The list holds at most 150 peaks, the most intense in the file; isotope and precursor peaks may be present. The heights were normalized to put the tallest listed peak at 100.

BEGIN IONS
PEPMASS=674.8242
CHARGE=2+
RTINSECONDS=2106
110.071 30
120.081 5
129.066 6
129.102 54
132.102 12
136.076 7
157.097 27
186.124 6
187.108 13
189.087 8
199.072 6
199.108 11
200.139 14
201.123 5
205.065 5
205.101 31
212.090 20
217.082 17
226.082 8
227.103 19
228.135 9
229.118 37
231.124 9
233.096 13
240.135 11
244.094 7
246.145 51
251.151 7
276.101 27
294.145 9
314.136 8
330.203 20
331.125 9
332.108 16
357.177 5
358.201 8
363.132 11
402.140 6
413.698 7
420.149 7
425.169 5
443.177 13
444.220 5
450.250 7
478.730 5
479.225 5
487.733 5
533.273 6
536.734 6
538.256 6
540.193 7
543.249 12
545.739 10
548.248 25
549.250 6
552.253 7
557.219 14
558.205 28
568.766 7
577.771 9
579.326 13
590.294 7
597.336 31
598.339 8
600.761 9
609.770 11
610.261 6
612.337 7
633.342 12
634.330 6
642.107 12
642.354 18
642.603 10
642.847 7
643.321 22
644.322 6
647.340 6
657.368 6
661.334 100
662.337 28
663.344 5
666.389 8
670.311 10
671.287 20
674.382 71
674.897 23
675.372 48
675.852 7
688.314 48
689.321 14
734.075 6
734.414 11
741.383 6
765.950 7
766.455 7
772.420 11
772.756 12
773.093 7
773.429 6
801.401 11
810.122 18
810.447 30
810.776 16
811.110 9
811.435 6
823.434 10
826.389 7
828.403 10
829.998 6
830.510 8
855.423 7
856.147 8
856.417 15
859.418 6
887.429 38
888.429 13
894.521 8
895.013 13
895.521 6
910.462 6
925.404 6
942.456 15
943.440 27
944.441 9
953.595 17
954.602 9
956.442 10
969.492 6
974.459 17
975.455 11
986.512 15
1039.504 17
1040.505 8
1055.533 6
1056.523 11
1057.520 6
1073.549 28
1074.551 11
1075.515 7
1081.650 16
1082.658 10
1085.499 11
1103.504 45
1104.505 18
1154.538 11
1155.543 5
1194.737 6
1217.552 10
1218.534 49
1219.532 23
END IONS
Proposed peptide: AGM[Oxidation]SGKLPESENL (0.99)
Elemental formula: C55H93N15O22S | Calculated monoisotopic mass: 1347.6340 Da | Cleavages seen: 10 of 12 | From protein: Fatty acid synthase (FASN, P49327) | Taxon: Homo sapiens
Peak annotations:
129.066 b2
132.102 y1
228.135 y2-H2O
229.118 y2-NH3
246.145 y2
276.101 b3
314.136 PES internal
331.125 SEN internal
357.177 y3-H2O
363.132 b4
402.140 b5-H2O
420.149 b5
443.177 PESE internal
444.220 b9 2+
478.730 b10-H2O 2+
479.225 b10-NH3 2+
487.733 b10 2+
543.249 b11-H2O 2+
548.248 b6
549.250 b6 iso1
552.253 b11 2+
557.219 PESEN internal
597.336 b7-CH4SO
598.339 b7-CH4SO iso1
600.761 b12-NH3 2+
633.342 a7
643.321 b7-H2O
644.322 b7-H2O iso1
661.334 b7
662.337 b7 iso1
663.344 b7 iso2
670.311 y6-H2O
671.287 y6-NH3
688.314 y6
689.321 y6 iso1
801.401 y7
823.434 b9-CH4SO
887.429 b9
888.429 b9 iso1
910.462 b10-CH4SO
956.442 b10-H2O
969.492 y9-NH3
974.459 b10
975.455 b10 iso1
986.512 y9
1039.504 b11-CH4SO
1040.505 b11-CH4SO iso1
1055.533 y10-H2O
1056.523 y10-NH3
1057.520 y10-NH3 iso1
1073.549 y10
1074.551 y10 iso1
1075.515 a11
1085.499 b11-H2O
1103.504 b11
1104.505 b11 iso1
1217.552 b12

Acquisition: The study covers Escherichia coli and Homo sapiens. Sample conditions: strain: A549; material: cells. No enzymatic digestion preceded the measurement of these peptides. Note that the data were acquired on Orbitrap Exploris 480 with HCD fragmentation.